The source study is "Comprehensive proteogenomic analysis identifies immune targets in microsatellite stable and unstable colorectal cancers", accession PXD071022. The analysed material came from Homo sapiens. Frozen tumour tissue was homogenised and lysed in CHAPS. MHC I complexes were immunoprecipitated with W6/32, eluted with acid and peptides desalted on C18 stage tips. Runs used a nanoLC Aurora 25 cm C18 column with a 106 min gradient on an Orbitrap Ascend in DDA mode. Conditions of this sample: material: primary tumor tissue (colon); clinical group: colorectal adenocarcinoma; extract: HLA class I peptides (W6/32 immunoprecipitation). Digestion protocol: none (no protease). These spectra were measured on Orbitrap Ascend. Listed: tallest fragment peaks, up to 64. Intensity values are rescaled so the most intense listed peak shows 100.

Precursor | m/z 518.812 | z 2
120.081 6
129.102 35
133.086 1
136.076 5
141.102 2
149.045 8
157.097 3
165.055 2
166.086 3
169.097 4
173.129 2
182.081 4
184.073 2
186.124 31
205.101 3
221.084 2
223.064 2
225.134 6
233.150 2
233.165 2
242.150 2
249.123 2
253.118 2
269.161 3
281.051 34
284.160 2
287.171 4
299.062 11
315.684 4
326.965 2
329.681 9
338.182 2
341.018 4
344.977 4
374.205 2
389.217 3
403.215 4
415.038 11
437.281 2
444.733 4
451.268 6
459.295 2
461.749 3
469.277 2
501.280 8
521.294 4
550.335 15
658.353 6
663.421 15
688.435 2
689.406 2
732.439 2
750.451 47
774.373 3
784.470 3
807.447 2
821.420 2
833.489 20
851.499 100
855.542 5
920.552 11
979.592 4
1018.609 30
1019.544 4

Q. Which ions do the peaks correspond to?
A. imm Y (136.076); b2-NH3 (169.097); y1 (182.081); b2 (186.124); b3-H2O (269.161); b3 (287.171); y2 (338.182); b4 (374.205); y3 (451.268); b5-H2O (469.277); y4 (550.335); y5 (663.421); y6-H2O (732.439); y6 (750.451); y7-H2O (833.489); y7 (851.499); b8 (855.542); y8 (979.592)

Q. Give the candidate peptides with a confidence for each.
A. GKTSLVLRY 99%

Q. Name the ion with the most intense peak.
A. Peak m/z 851.499 -> y7: the last 7 residues (TSLVLRY), charge 1+.

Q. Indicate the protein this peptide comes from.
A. Ras-related protein Rab-21 (RAB21, Q9UL25), residues 31 to 39.

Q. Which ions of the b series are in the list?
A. b2, b3, b4 and b8.